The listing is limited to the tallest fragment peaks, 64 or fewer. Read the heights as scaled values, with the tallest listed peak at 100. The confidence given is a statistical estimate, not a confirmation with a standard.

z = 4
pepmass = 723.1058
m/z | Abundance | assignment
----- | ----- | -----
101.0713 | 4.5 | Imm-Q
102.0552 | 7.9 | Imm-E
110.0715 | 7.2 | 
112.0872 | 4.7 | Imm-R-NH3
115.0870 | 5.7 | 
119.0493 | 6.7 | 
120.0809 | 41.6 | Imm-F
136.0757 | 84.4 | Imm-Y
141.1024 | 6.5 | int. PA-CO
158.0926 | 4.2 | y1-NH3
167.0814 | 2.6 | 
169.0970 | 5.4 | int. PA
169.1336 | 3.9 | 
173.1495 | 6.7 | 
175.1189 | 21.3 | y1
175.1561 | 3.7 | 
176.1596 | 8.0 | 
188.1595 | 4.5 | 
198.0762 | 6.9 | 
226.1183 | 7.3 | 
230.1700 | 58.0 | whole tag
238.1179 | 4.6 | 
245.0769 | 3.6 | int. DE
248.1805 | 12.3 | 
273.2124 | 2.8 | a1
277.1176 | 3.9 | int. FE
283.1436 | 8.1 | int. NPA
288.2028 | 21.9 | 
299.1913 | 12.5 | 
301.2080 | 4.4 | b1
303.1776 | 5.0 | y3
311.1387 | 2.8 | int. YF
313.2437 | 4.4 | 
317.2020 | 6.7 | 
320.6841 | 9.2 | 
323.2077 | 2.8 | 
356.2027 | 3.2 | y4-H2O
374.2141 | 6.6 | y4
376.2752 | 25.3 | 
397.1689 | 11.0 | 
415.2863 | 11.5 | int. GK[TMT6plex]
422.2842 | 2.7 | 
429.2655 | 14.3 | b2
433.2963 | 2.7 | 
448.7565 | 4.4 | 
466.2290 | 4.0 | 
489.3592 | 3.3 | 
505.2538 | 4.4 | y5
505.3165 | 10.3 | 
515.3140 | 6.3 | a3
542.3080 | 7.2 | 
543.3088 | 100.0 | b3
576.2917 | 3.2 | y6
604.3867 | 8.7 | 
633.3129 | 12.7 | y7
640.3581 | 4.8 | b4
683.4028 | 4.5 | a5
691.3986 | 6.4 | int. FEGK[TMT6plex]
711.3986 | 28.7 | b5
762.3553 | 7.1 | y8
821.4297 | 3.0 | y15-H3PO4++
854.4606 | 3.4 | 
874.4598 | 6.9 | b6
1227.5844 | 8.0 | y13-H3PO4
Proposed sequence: [TMT6plex]-AQNPAYFEGK[TMT6plex]PAS[Phospho]LDEGAMAGAR
Match confidence: very high
Alternative assignments: none
Mods: a TMT 6/10/11-plex tag on the N-terminus, a TMT 6/10/11-plex tag on K10 and phosphorylation on S13 | Molecular formula: C117[13C]8H196N31[15N]2O41PS | Theoretical neutral mass: 2888.3934 Da | Intensity explained: 69% | Source protein: IQ motif and SEC7 domain-containing protein 2 (IQSEC2, Q5JU85) | Residues: 400-422 | Taxon: Homo sapiens

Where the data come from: organism=Homo sapiens. Instrument for these spectra: Q Exactive.